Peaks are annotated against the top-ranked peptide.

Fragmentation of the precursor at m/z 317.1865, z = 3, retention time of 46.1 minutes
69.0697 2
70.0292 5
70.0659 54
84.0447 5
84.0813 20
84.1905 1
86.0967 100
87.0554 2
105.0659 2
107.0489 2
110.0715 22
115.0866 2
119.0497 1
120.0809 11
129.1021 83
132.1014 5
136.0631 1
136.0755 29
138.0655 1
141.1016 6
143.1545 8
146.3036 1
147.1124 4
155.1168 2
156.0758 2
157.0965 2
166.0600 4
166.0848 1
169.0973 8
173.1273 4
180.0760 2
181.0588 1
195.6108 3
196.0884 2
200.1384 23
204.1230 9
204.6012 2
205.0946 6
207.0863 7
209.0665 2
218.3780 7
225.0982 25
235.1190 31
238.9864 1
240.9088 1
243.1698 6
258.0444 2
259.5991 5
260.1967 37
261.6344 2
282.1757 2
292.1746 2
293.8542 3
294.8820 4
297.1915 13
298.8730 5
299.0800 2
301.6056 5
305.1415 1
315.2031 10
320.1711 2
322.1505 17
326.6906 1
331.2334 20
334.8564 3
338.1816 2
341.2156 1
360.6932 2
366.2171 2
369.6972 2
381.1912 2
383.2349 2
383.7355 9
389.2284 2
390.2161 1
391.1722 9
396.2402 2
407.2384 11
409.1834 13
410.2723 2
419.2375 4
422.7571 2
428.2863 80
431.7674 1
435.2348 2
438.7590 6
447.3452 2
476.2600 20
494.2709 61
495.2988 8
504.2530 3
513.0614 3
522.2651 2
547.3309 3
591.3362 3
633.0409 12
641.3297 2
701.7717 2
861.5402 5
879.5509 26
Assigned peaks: y1 at 132.10, y2 at 260.20, y3 at 331.23, y4 at 428.29, y7^2+ at 383.23, y8^2+ at 431.77, b3 at 322.15, b4 at 409.18, b4^2+ at 205.09, b5 at 522.27, b5^2+ at 261.63, y2-17 at 243.17, y4-18 at 410.27, y8-18^2+ at 422.76, b4-18 at 391.17, b4-18^2+ at 196.09, b5-18 at 504.25, a2 at 157.10, a5 at 494.27, internal PAK at 297.19, internal HSL-18 at 320.17, internal HSL at 338.18, internal PHSL at 435.23, imm(P) at 70.07, imm(K-17) at 84.08, imm(L/I) at 86.10, imm(H) at 110.07
First choice: SPHSLPAKL (prob. 0.99)
Formula: C43H72N12O12 | Precursor error: -1.7 ppm | Intensity explained: 50% | Backbone bonds with an ion: 8 of 8 | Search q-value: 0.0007 | Source protein: E3 ubiquitin-protein ligase HUWE1 (HUWE1, Q7Z6Z7) | Position in protein: 1218-1226 | Organism: Homo sapiens | Neutral mass: 948.538 Da

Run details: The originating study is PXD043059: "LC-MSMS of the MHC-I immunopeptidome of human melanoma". Species: Homo sapiens. Experimental condition: extract: MHC class I immunoprecipitated peptides. Note that the peptides were measured with no protease digestion. Source instrument: orbitrap.